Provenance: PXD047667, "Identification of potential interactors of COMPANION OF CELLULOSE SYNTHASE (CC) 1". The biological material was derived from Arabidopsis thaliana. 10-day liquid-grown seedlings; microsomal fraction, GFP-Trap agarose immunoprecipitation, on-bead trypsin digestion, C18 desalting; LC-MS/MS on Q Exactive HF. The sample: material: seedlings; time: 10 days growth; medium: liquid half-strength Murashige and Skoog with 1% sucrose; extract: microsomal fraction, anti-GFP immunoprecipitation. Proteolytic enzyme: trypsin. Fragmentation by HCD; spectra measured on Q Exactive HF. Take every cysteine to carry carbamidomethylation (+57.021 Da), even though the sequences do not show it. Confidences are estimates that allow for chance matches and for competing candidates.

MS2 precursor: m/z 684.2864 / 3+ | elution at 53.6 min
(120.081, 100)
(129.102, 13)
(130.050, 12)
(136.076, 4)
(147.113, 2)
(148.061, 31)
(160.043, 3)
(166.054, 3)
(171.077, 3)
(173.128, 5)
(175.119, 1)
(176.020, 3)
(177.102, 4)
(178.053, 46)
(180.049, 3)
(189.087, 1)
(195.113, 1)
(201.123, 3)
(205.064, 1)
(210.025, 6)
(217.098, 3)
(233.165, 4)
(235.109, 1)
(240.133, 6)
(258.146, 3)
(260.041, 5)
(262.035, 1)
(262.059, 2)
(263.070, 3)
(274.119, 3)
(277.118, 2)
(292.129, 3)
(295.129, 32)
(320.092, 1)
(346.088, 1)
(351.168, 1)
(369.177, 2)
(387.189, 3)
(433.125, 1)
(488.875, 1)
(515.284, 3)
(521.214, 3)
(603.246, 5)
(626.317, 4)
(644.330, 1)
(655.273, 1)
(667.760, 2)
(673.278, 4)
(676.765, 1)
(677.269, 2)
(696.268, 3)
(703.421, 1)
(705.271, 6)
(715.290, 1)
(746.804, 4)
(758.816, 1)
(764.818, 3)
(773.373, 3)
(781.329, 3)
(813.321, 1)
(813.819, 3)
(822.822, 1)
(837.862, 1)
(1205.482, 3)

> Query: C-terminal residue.
E, glutamate.

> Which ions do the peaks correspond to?
120.081 is immonium F, 130.050 is y1-18, 148.061 is y1, 173.128 is internal SL-28, 201.123 is internal SL, 205.064 is internal M[Oxidation]G, 217.098 is internal FS-18, 235.109 is internal FS, 240.133 is b2-18, 258.146 is b2, 263.070 is internal DM[Oxidation], 274.119 is internal GFS-18, 277.118 is y2-18, 292.129 is internal GFS, 295.129 is y2, 320.092 is internal DM[Oxidation]G, 346.088 is internal DDD, 369.177 is b3-18, 387.189 is b3, 515.284 is b4, 603.246 is b10(2+), 626.317 is b5-18, 644.330 is b5, 667.760 is b11-18(2+), 676.765 is b11(2+), 677.269 is b11(2+)+i, 696.268 is b12-18(2+), 705.271 is b12(2+), 773.373 is b6, 813.321 is b14-18(2+), 813.819 is b14-17(2+), 1205.482 is b10

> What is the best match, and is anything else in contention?
1. KEEKEESDDDM[Oxidation]GFSLFE - 99%

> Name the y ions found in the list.
y1 and y2.

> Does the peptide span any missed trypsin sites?
Yes; the enzyme missed 2, after K1 and K4.

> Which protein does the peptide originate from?
Large ribosomal subunit protein P2z (RPP2A, P51407), residues 99 to 115 (other genes whose proteins hold it: 10).